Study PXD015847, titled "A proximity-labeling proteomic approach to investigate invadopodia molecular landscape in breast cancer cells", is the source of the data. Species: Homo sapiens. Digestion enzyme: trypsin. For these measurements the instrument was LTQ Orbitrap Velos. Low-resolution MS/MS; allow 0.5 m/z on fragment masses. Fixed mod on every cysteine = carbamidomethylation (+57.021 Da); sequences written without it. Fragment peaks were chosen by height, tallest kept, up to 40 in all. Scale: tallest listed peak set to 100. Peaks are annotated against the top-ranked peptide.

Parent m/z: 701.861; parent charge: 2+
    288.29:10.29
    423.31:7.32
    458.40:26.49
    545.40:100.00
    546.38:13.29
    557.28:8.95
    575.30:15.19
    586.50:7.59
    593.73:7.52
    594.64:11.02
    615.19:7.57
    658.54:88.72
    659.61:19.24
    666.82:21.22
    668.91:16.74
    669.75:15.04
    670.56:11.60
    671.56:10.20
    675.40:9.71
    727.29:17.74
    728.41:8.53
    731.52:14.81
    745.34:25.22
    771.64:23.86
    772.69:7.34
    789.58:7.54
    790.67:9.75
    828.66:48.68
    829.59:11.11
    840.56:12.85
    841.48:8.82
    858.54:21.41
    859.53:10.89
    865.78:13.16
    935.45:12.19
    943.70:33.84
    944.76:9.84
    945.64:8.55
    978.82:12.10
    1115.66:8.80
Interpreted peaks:
| m/z | ion |
|---|---|
| 288.29 | y2 |
| 458.40 | y4 |
| 545.40 | y5 |
| 658.54 | y6 |
| 771.64 | y7 |
| 828.66 | y8 |
| 943.70 | y9 |
| 593.73 | y11²⁺ |
| 575.30 | b5 |
| 745.34 | b7 |
| 858.54 | b8 |
| 1115.66 | b11 |
| 557.28 | b5-H2O |
| 615.19 | b6-NH3 |
| 727.29 | b7-H2O |
| 840.56 | b8-H2O |
| 546.38 | y5+i |
| 659.61 | y6+i |
| 772.69 | y7+i |
| 829.59 | y8+i |
| 859.53 | b8+i |
| 944.76 | y9+i |
Peptide: TN(+0.98)DQDGLISGILR, 90%; alternatively TNDQ(+0.98)DGLISGILR, 5%
Positional isomers that this scan does not fully resolve.
Matched intensity: 72%
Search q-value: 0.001
Species: Homo sapiens
Neutral mass: 1401.707 Da
Order taken from the database: T1-N2, D3-Q4, G10-I11, L12-R13